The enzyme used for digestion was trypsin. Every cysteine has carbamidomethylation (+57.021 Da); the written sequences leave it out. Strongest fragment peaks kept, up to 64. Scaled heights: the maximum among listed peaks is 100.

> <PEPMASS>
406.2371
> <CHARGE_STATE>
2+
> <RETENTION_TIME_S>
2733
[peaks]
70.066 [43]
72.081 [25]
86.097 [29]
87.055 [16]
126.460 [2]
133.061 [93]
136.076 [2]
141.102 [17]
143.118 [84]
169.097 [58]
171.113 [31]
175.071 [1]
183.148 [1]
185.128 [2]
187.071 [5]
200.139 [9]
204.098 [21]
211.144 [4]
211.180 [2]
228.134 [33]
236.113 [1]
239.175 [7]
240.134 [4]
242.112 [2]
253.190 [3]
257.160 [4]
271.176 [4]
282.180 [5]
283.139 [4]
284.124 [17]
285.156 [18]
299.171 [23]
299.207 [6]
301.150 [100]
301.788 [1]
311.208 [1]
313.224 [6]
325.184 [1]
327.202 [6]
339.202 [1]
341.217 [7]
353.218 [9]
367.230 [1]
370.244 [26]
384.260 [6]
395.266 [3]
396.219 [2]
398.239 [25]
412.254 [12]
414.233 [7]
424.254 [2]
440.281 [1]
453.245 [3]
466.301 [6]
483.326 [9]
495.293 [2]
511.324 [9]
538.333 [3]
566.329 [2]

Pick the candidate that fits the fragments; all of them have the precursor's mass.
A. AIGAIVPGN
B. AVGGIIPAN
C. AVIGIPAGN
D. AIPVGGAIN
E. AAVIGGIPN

B - AVGGIIPAN. Number of matched b and y ions: 2 for A, 9 for B, 3 for C, 5 for D and 2 for E.

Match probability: 0.99
Annotated peaks: 133.061 y1, 204.098 y2, 301.150 y3, 414.233 y4, 171.113 b2, 228.134 b3, 285.156 b4, 398.239 b5, 511.324 b6, 187.071 y2-NH3, 283.139 y3-H2O, 284.124 y3-NH3, 143.118 a2, 200.139 a3, 257.160 a4, 370.244 a5, 483.326 a6, 141.102 int PA-CO, 169.097 int PA, 183.148 int IP-CO, 211.144 int IP, 282.180 int IPA, 327.202 int VGGI, 341.217 int GGII, 395.266 int IIPA, 70.066 imm(P), 72.081 imm(V), 86.097 imm(L/I), 87.055 imm(N)